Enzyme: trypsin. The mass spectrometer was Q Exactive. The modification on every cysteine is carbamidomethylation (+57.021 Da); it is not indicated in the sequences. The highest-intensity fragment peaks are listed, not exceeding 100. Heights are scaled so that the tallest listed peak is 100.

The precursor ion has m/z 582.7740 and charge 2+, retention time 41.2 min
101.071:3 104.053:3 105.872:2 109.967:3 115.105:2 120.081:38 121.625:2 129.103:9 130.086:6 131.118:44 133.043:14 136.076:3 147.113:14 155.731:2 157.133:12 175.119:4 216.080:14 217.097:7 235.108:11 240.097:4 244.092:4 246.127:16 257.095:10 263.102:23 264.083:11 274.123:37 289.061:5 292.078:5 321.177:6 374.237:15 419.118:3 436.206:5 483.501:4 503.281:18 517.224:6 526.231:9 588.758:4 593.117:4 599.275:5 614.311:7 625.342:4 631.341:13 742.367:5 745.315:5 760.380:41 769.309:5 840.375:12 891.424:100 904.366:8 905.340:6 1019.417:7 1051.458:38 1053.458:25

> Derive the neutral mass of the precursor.
Neutral mass = 2 × (m/z − 1.00728) = 1163.533 Da.

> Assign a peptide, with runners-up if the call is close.
ICMEQENIK [99%]

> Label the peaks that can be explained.
m/z 101.071: immonium Q
m/z 104.053: immonium M
m/z 129.103: y1-H2O
m/z 130.086: y1-NH3
m/z 133.043: immonium C(cam)
m/z 147.113: y1
m/z 244.092: EN internal
m/z 246.127: a2
m/z 264.083: CM-CO internal
m/z 274.123: b2
m/z 292.078: CM internal
m/z 374.237: y3
m/z 503.281: y4
m/z 517.224: y8-H2O++
m/z 526.231: y8++
m/z 614.311: y5-NH3
m/z 631.341: y5
m/z 742.367: y6-H2O
m/z 760.380: y6
m/z 891.424: y7
m/z 905.340: b7
m/z 1051.458: y8